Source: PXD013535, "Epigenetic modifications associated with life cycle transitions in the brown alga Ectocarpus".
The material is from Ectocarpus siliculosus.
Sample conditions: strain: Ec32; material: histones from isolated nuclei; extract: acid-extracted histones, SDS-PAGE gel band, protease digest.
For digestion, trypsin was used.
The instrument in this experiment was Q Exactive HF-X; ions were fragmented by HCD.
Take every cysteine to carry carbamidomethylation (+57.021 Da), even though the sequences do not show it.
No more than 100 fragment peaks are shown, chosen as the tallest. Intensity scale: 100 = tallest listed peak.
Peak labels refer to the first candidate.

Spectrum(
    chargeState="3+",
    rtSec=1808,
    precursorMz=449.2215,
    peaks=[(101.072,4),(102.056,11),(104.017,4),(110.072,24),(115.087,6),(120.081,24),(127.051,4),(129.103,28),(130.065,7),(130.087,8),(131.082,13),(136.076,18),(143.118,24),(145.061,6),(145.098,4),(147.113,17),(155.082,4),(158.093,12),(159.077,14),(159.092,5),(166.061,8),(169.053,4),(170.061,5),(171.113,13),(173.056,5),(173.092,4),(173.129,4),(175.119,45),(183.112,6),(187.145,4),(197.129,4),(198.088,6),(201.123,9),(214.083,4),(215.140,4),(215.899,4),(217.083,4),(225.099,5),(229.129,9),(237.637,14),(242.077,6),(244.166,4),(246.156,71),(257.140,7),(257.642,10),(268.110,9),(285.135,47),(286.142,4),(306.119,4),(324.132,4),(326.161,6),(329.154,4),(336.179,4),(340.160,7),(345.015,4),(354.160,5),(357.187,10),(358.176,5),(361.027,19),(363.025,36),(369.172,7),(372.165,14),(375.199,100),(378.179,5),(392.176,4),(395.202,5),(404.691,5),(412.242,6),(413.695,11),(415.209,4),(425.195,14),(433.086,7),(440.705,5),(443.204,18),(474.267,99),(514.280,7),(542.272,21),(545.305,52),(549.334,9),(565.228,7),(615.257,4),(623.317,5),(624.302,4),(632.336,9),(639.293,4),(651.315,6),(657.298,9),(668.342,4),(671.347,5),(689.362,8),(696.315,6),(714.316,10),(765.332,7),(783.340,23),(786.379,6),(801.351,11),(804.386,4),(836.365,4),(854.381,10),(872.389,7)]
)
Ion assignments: E immonium at 102.056 | H immonium at 110.072 | F immonium at 120.081 | internal GS-18 at 127.051 | internal SA-28 at 131.082 | internal AV-28 at 143.118 | internal GS at 145.061 | y1-17 at 158.093 | internal SA at 159.077 | internal AV at 171.113 | internal DG at 173.056 | y1 at 175.119 | internal HS at 225.099 | y2-17 at 229.129 | y4(2+) at 237.637 | y2 at 246.156 | a2 at 257.140 | b2 at 285.135 | internal AVD at 286.142 | b6(2+) at 329.154 | y7-18(2+) at 336.179 | b3-18 at 354.160 | y3-18 at 357.187 | y3-17 at 358.176 | b3 at 372.165 | y3 at 375.199 | b8-18(2+) at 392.176 | internal HSAV at 395.202 | a4 at 415.209 | b4-18 at 425.195 | b4 at 443.204 | y4 at 474.267 | a5 at 514.280 | b5 at 542.272 | y5 at 545.305 | y6 at 632.336 | b6-18 at 639.293 | b6 at 657.298 | y7-18 at 671.347 | y7 at 689.362 | b7-18 at 696.315 | b7 at 714.316 | b8-18 at 783.340 | y8-18 at 786.379 | b8 at 801.351 | y8 at 804.386 | b9-18 at 854.381 | b9 at 872.389
Best candidate: FHSAVDGSAVEAR (confident)
Chemical formula: C57H88N18O20 | Calculated monoisotopic mass: 1344.6422 Da | Explained intensity: 69% | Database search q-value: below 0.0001 | Protein: Uncharacterized protein (Esi_0014_0115, D8LEX4) | Protein positions: 159-171 | Taxon: Ectocarpus siliculosus | Precursor neutral mass: 1344.643 Da